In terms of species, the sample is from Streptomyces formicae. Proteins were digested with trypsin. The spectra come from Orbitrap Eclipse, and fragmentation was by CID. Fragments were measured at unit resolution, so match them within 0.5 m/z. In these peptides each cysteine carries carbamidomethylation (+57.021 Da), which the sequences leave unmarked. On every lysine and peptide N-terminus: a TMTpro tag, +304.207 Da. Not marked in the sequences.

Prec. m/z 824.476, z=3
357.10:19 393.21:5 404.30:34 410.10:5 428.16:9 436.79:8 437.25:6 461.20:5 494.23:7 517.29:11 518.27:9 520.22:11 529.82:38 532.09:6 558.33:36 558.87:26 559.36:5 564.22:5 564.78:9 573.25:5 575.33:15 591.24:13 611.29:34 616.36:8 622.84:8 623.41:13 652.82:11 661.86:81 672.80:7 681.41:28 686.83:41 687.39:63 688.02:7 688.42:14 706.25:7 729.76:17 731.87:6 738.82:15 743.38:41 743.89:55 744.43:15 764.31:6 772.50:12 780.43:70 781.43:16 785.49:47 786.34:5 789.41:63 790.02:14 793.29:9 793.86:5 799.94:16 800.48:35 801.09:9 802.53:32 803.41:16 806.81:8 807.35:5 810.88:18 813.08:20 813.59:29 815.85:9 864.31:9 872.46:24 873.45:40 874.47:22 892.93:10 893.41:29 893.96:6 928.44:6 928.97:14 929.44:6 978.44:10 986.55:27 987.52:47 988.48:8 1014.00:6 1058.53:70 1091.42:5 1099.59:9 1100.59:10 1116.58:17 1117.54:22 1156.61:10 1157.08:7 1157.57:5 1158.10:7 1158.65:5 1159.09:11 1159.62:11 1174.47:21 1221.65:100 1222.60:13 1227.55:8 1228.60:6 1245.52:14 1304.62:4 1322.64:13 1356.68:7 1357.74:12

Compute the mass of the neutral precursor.
Applying (m/z − 1.00728) × 3 yields 2470.406 Da.

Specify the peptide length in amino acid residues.
20 amino acid residues.

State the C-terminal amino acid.
Arginine (R)

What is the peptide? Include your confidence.
RVLVVEDEQLLADAVATGLR
Confidence in the match: 99%

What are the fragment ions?
y7 687.39 | b10 2+ 743.89 | b9 2+ 686.83 | y9 873.45 | b7 2+ 558.33 | y8 802.53 | b13 2+ 893.41 | y10 986.55 | y9 iso1 874.47 | y8 iso1 803.41 | b11 2+ 799.94 | b14 2+ 928.97 | b4 772.50 | y5 517.29 | b15 2+ 978.44 | y11 1099.59 | y12 or b8-NH3 1227.55 | b8 2+ 622.84 | y6 616.36 | y13 1356.68 | y9 2+ 437.25 | b1 461.20

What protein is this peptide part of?
Transcriptional regulatory protein CutR (KY5_5991, A0A291QH18), residues 2 to 21 (shared; other genes: 1).